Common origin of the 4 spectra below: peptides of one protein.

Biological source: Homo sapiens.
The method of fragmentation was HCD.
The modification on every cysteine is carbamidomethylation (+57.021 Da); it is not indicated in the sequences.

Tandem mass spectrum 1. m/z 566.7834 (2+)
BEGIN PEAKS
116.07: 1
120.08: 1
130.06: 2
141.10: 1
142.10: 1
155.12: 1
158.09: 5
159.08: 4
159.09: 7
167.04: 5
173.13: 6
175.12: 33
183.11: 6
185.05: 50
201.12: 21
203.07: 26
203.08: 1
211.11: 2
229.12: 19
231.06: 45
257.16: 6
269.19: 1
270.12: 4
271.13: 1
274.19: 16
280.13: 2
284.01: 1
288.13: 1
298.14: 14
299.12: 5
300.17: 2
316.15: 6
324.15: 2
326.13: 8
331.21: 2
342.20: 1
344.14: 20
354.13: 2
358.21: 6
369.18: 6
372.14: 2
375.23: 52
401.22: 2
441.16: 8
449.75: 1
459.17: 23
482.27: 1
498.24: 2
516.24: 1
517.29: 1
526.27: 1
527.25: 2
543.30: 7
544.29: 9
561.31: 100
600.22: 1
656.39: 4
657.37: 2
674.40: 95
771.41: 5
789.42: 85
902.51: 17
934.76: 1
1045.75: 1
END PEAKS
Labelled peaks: 158.09 -> y1-17; 159.09 -> immonium W; 173.13 -> int TV-28; 175.12 -> y1; 183.11 -> int TV-18; 201.12 -> int TV; 203.07 -> a2; 229.12 -> int DL; 231.06 -> b2; 257.16 -> y2-17; 270.12 -> int WT-18; 274.19 -> y2; 288.13 -> int WT; 300.17 -> int LW; 316.15 -> a3; 326.13 -> b3-18; 342.20 -> int LDL; 344.14 -> b3; 358.21 -> y3-17; 375.23 -> y3; 401.22 -> int LWT; 441.16 -> b4-18; 459.17 -> b4; 543.30 -> y4-18; 544.29 -> y4-17; 561.31 -> y4; 656.39 -> y5-18; 657.37 -> y5-17; 674.40 -> y5; 771.41 -> y6-18; 789.42 -> y6; 902.51 -> y7
Sequences that fit: {"DDLDLWTVR": 0.99}

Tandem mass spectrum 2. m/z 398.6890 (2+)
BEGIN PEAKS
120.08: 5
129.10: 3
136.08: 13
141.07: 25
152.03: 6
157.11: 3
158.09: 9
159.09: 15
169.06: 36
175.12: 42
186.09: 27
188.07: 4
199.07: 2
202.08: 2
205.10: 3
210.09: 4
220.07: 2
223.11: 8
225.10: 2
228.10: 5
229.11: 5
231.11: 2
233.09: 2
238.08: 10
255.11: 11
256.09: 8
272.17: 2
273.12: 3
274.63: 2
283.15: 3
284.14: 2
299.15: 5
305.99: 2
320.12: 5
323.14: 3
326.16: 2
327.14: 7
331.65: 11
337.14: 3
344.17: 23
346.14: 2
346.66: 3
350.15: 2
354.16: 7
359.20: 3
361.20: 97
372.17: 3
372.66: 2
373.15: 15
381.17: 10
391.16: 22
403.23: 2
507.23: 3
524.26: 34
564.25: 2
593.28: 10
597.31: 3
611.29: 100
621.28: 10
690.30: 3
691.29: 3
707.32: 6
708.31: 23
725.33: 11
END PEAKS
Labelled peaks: 136.08 -> immonium Y; 157.11 -> y1-18; 158.09 -> a2; 159.09 -> immonium W; 169.06 -> b2-17; 175.12 -> y1; 186.09 -> b2; 202.08 -> int NS; 255.11 -> b3-18; 256.09 -> b3-17; 273.12 -> b3; 344.17 -> y2-17; 350.15 -> int YW; 354.16 -> y5-18(2+); 361.20 -> y2; 507.23 -> y3-17; 524.26 -> y3; 593.28 -> y4-18; 611.29 -> y4; 707.32 -> y5-18; 708.31 -> y5-17; 725.33 -> y5
Sequences that fit: {"ANSYWR": 0.99}

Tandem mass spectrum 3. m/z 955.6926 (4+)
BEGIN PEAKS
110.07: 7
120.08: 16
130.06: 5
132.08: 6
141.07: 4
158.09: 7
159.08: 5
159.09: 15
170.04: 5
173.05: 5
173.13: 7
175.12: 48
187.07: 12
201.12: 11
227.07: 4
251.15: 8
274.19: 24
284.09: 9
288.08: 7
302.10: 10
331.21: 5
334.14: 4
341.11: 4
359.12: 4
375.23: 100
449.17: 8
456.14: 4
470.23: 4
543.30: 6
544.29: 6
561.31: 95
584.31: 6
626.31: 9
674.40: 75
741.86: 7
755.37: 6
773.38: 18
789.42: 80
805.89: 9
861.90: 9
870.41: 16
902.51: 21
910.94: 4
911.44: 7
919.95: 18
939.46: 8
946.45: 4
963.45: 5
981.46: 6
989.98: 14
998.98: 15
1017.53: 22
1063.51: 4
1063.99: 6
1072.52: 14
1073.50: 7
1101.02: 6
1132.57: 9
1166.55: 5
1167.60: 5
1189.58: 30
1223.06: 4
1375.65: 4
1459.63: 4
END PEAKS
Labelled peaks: 110.07 -> immonium H; 120.08 -> immonium F; 141.07 -> int SA-18; 158.09 -> y1-17; 159.08 -> int SA; 159.09 -> immonium W; 173.05 -> int DG; 173.13 -> int LS-28; 175.12 -> y1; 187.07 -> int GE; 201.12 -> int LS; 251.15 -> b2; 274.19 -> y2; 284.09 -> int GED-18; 288.08 -> int GDD; 302.10 -> int GED; 334.14 -> int FGE; 359.12 -> int GEDG; 375.23 -> y3; 449.17 -> int FGED; 470.23 -> b8-18(2+); 543.30 -> y4-18; 544.29 -> y4-17; 561.31 -> y4; 584.31 -> b10(2+); 626.31 -> b5; 674.40 -> y5; 741.86 -> b13(2+); 755.37 -> b6-18; 773.38 -> b6; 789.42 -> y6; 805.89 -> b14(2+); 861.90 -> b15-17(2+); 870.41 -> b15(2+); 902.51 -> y7; 910.94 -> b16-18(2+); 911.44 -> b16-17(2+); 919.95 -> b16(2+); 939.46 -> b8-18; 963.45 -> b17(2+); 989.98 -> b18-18(2+); 998.98 -> b18(2+); 1017.53 -> y8; 1063.51 -> b19-18(2+); 1063.99 -> b19-17(2+); 1072.52 -> b19(2+); 1101.02 -> b20(2+); 1132.57 -> y9; 1167.60 -> b10; 1189.58 -> y10; 1223.06 -> b22(2+); 1375.65 -> y12; 1459.63 -> b27(2+)
Sequences that fit: {"LHTHHFPSPLSNNQEVSAFGEDGEGDDLDLWTVR": 0.99}

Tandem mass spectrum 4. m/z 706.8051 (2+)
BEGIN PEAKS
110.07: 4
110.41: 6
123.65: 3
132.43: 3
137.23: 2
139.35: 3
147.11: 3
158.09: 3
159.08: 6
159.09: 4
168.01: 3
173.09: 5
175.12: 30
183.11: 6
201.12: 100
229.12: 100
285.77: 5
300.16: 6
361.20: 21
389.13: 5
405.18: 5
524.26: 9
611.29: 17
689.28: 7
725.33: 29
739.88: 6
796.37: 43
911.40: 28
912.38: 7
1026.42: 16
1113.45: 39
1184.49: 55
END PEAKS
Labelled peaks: 158.09 -> y1-17; 159.08 -> int AS; 159.09 -> immonium W; 175.12 -> y1; 201.12 -> a2; 229.12 -> b2; 300.16 -> b3; 361.20 -> y2; 389.13 -> int ASDD; 524.26 -> y3; 611.29 -> y4; 725.33 -> y5; 796.37 -> y6; 911.40 -> y7; 1026.42 -> y8; 1113.45 -> y9; 1184.49 -> y10
Sequences that fit: {"VEASDDANSYWR": 0.99}

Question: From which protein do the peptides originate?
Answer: Stromal cell-derived factor 2-like protein 1 (SDF2L1, Q9HCN8).

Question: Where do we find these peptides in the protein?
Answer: VEASDDANSYWR (72-83), ANSYWR (78-83), LHTHHFPSPLSNNQEVSAFGEDGEGDDLDLWTVR (115-148), DDLDLWTVR (140-148).

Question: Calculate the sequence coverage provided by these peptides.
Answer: They cover 46 of 221 residues (21%).